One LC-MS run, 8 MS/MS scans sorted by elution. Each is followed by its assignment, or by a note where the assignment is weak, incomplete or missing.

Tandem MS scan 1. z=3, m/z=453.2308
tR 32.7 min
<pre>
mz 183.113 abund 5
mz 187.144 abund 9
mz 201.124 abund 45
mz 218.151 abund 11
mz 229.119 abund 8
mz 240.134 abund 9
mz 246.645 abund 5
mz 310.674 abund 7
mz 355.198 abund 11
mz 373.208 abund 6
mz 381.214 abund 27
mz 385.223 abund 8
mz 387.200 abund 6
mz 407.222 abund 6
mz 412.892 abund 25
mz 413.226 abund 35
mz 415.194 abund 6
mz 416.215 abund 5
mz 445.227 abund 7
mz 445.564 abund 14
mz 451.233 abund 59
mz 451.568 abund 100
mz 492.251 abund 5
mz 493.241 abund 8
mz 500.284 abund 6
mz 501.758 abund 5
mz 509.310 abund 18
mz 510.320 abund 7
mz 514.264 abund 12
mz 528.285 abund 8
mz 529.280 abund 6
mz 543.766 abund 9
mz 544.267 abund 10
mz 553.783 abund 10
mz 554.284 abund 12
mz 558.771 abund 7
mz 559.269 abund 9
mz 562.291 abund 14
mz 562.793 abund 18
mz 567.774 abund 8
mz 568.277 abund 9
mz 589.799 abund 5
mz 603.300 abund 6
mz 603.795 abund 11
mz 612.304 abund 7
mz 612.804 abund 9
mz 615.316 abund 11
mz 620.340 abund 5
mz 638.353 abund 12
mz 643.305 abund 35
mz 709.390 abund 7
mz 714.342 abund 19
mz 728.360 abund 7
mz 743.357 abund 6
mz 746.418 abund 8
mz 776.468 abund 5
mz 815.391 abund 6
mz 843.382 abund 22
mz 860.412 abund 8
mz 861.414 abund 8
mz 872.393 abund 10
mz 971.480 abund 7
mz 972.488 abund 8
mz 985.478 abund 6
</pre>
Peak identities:
743.357  y6
872.393  y7
985.478  y8
493.241  y8(2+)
543.766  y9(2+)
373.208  b4
355.198  b4-H2O
544.267  y9(2+) 13C
Likeliest peptide: ATVTLEDHLAC(+57.02)K
Certainty: 90%
Lower-ranked matches: none found
Calculated monoisotopic mass: 1356.6708 Da; Measured neutral mass: 1356.671 Da

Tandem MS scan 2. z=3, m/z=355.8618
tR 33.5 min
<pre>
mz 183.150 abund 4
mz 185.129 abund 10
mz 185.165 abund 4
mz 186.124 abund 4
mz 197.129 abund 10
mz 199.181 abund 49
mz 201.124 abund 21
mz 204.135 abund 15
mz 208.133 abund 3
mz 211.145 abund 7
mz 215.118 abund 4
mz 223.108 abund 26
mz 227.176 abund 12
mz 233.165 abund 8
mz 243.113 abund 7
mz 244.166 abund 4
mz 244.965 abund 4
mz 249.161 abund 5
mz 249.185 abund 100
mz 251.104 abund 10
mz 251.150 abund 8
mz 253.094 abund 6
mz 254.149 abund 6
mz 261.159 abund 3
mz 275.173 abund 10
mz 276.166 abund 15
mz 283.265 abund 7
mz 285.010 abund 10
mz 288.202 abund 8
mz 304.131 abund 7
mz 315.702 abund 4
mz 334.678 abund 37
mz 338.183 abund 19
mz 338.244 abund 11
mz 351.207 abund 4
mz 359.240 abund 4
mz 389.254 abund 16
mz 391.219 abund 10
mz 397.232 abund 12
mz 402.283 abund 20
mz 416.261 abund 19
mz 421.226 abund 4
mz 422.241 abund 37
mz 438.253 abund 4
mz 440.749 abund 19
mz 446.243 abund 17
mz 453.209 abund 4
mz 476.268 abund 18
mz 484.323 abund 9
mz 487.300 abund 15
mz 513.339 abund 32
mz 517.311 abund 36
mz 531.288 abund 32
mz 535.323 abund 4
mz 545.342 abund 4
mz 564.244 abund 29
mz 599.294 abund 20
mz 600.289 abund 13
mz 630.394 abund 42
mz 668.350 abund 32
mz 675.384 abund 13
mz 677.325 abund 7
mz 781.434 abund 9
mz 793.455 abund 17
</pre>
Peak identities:
276.166  y2
389.254  y3
564.244  b4
677.325  b5
186.124  y3-H2O(2+)
484.323  y4-H2O
421.226  a3
Likeliest peptide: RYEDLLTR
Certainty: 80%
Lower-ranked matches: another sequence or form, 20%
Measured neutral mass: 1064.564 Da

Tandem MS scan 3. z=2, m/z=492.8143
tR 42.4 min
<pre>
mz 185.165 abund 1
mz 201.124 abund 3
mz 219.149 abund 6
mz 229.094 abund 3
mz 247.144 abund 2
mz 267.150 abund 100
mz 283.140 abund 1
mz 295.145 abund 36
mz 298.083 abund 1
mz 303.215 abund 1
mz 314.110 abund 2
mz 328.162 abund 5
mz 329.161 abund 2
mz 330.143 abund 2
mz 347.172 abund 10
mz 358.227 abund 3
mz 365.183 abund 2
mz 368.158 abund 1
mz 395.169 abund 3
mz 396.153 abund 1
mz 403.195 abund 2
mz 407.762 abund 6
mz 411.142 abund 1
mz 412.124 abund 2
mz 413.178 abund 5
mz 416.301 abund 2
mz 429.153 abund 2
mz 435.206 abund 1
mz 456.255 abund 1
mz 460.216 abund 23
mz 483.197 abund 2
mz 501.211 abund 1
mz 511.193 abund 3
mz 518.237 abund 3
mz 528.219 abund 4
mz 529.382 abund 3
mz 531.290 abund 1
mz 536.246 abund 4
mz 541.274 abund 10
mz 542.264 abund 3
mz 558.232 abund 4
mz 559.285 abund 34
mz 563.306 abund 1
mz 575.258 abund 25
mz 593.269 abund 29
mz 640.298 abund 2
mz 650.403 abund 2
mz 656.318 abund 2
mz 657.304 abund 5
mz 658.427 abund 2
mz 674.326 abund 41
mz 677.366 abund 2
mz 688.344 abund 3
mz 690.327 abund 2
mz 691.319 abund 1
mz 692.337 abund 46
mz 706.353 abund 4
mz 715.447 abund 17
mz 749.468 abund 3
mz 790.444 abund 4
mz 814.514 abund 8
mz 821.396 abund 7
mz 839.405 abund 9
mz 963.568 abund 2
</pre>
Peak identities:
303.215  y2
416.301  y3
529.382  y4
658.427  y5
715.447  y6
358.227  y6(2+)
814.514  y7
407.762  y7(2+)
Likeliest peptide: GLVGEIIKR
Certainty: 90%
Lower-ranked matches: none found
Calculated monoisotopic mass: 983.6128 Da; Measured neutral mass: 983.614 Da

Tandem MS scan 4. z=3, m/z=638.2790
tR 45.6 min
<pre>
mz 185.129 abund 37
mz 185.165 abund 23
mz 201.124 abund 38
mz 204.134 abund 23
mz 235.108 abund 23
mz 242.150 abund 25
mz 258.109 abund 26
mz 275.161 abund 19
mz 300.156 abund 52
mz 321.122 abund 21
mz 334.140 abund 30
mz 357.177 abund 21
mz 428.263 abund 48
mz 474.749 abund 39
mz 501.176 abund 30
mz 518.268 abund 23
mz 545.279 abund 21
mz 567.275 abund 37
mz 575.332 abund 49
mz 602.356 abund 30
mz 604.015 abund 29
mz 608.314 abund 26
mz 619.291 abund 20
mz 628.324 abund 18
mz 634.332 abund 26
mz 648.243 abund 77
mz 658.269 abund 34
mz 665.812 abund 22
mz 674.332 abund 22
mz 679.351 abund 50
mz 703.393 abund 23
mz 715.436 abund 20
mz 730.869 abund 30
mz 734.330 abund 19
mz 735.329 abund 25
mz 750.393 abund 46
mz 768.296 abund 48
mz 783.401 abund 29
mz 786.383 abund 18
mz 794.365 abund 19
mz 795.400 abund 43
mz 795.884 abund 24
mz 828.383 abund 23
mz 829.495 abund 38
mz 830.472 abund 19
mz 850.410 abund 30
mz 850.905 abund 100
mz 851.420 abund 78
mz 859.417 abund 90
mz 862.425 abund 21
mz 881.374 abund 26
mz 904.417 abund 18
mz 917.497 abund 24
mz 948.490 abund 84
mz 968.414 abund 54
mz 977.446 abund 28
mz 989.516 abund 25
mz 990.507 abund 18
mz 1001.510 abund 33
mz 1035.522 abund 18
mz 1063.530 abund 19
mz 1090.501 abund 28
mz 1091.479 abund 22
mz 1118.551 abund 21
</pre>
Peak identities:
602.356  y5
715.436  y6
989.516  y8
1118.551  y9
501.176  b4
648.243  b5
Likeliest peptide: HM(+15.99)SEFM(+15.99)EC(+57.02)NLNELVK
Certainty: 90%
Lower-ranked matches: none found
Calculated monoisotopic mass: 1911.8165 Da; Measured neutral mass: 1911.815 Da

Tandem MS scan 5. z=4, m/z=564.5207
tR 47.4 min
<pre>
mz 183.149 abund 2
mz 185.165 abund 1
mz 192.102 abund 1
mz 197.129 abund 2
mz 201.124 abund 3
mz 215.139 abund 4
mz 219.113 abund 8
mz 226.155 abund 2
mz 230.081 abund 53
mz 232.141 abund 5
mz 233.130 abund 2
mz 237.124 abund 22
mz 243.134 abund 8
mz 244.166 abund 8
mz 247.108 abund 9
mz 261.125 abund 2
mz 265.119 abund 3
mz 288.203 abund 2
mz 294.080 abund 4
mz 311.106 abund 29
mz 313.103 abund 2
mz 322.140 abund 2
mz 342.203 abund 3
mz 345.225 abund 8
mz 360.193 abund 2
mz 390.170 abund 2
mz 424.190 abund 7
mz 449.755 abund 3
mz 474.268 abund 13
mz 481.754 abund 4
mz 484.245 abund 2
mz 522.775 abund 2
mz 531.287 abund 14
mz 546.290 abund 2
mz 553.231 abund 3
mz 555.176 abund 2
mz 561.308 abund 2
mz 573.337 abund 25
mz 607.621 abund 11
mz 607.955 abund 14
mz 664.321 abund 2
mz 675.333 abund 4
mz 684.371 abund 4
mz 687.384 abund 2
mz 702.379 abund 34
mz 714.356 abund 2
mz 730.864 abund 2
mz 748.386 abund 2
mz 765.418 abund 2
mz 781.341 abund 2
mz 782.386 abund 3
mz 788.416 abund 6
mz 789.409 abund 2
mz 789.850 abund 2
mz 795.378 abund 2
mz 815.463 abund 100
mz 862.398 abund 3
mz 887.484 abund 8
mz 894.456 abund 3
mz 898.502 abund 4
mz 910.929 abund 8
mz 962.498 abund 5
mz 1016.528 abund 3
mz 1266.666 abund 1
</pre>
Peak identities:
244.166  y2
765.418  y7
894.456  y8
1266.666  y11
782.386  y13(2+)
862.398  y14(2+)
910.929  y15(2+)
607.621  y15(3+)
664.321  y17(3+)
265.119  b2
322.140  b3
226.155  y2-H2O
748.386  y7-NH3
247.108  b2-H2O
237.124  a2
607.955  y15(3+) 13C
Likeliest peptide: TYGLPC(+57.02)HC(+57.02)PFKEGTYSLPK
Certainty: 99%
Lower-ranked matches: none found
Calculated monoisotopic mass: 2254.0551 Da; Measured neutral mass: 2254.054 Da
Probably co-isolated: YM(+15.99)LEVEIGR, 2+, precursor 563.28. Ions: y2 232.141, b2 311.106, y3 345.225, b3 424.190, y4 474.268, b4 553.231, y5 573.337, y6 702.379, b6 781.341, y7 815.463, y8 962.498

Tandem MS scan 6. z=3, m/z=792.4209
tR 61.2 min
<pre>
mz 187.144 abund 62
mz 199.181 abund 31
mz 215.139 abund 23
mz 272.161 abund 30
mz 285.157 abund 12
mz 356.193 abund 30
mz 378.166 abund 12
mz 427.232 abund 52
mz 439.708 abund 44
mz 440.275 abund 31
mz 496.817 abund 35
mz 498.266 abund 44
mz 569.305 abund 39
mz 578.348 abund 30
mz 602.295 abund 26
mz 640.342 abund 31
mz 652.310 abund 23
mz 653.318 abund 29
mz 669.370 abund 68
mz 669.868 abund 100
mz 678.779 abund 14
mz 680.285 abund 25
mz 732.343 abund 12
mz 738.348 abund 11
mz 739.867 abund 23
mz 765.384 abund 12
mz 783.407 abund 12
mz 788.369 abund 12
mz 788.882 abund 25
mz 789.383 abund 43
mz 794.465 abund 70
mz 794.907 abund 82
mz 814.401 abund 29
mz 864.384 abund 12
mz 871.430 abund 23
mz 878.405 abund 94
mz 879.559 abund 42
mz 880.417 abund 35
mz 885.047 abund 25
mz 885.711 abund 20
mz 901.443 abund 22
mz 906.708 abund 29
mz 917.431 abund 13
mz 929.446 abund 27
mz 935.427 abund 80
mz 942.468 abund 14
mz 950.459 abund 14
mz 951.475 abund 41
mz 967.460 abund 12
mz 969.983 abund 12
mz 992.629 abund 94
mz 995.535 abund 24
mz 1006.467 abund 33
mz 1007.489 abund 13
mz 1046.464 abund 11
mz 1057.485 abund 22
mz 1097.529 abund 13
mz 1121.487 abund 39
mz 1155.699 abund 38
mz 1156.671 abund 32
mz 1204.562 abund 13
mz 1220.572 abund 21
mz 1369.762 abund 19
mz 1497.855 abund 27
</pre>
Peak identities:
652.310  y5
878.405  y7
439.708  y7(2+)
935.427  y8
1006.467  y9
1121.487  y10
1220.572  y11
440.275  b8(2+)
992.629  b9
496.817  b9(2+)
1155.699  b10
578.348  b10(2+)
1497.855  b14
871.430  y8-CH4SO
942.468  y9-CH4SO
378.166  int YVD
Likeliest peptide: RIGQPTLLLYVDAGPETM(+15.99)TQR
Certainty: 90%
Lower-ranked matches: none found
Calculated monoisotopic mass: 2374.2315 Da; Measured neutral mass: 2374.241 Da

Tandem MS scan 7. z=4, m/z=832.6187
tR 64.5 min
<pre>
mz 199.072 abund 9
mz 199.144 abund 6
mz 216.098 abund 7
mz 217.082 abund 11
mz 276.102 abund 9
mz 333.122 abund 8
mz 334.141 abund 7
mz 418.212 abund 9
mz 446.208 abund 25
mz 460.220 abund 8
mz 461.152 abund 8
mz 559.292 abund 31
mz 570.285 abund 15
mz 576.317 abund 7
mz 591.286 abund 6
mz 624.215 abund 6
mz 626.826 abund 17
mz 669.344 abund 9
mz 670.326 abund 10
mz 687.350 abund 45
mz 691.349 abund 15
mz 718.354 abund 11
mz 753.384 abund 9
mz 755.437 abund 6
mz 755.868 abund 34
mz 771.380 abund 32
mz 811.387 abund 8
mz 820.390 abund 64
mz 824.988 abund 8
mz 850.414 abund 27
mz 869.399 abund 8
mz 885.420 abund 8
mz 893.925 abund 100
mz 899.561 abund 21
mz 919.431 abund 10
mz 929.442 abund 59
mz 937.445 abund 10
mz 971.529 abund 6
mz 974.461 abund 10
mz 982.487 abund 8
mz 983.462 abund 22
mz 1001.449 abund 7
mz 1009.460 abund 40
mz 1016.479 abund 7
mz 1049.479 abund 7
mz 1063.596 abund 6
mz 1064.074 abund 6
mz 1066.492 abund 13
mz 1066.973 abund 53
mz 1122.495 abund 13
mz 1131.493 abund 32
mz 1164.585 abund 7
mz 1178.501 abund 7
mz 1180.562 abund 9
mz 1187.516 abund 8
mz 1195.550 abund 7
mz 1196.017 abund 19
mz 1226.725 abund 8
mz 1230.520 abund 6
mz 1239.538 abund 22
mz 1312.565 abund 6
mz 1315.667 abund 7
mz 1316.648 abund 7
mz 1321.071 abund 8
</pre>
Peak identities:
771.380  y6
983.462  y8
570.285  y9(2+)
626.826  y10(2+)
691.349  y11(2+)
755.868  y12(2+)
820.390  y13(2+)
893.925  y14(2+)
929.442  y15(2+)
1009.460  y16(2+)
1066.973  y17(2+)
1131.493  y18(2+)
1196.017  y19(2+)
1239.538  y20(2+)
1321.071  y21(2+)
276.102  b2
333.122  b3
446.208  b4
559.292  b5
687.350  b6
850.414  b7
937.445  b8
1066.492  b9
811.387  y13-H2O(2+)
885.420  y14-NH3(2+)
1122.495  y18-H2O(2+)
1230.520  y20-H2O(2+)
669.344  b6-H2O
670.326  b6-NH3
919.431  b8-H2O
1178.501  b10-NH3
418.212  a4
199.072  int SE-H2O
217.082  int SE
461.152  int SEED
Likeliest peptide: M(+15.99)QGLLQYSEEDC(+57.02)AFEEEIRPDGYNVYR
Certainty: 99%
Lower-ranked matches: none found
Calculated monoisotopic mass: 3326.4496 Da; Measured neutral mass: 3326.446 Da

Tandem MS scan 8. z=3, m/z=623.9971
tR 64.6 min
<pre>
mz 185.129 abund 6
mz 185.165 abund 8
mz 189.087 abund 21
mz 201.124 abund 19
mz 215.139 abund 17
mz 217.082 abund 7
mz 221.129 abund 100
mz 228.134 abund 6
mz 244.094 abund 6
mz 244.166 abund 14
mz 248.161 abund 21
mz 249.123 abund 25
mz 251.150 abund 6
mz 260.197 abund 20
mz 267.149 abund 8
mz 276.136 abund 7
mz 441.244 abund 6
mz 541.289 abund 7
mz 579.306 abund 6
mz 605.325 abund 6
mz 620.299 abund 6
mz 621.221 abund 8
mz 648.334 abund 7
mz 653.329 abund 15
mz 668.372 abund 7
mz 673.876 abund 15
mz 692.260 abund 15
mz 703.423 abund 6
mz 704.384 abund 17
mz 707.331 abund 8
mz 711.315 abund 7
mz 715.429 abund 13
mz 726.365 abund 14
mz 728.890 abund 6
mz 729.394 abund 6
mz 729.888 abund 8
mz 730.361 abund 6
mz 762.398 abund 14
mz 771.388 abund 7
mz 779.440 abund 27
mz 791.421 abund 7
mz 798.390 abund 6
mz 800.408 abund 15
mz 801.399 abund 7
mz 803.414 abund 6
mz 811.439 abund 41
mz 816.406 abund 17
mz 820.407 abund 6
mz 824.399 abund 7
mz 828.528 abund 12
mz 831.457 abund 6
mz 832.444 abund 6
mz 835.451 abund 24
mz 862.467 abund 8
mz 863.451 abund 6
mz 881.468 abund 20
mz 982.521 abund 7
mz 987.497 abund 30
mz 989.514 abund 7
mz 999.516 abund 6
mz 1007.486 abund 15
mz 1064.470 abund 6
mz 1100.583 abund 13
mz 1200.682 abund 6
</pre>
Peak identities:
260.197  y2
715.429  y6
828.528  y7
673.876  y11(2+)
811.439  y13(2+)
249.123  b2
728.890  y12-H2O(2+)
729.394  y12-NH3(2+)
779.440  y13-CH4SO(2+)
221.129  a2
Likeliest peptide: TFFQM(+15.99)KDQLDNLLLK
Certainty: 90%
Lower-ranked matches: none found
Calculated monoisotopic mass: 1868.9706 Da; Measured neutral mass: 1868.969 Da

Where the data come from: This one is from Homo sapiens. Experimental condition: health: colorectal cancer. Digestion of the proteins employed trypsin. MS instrument: Q Exactive | fragmentation: HCD.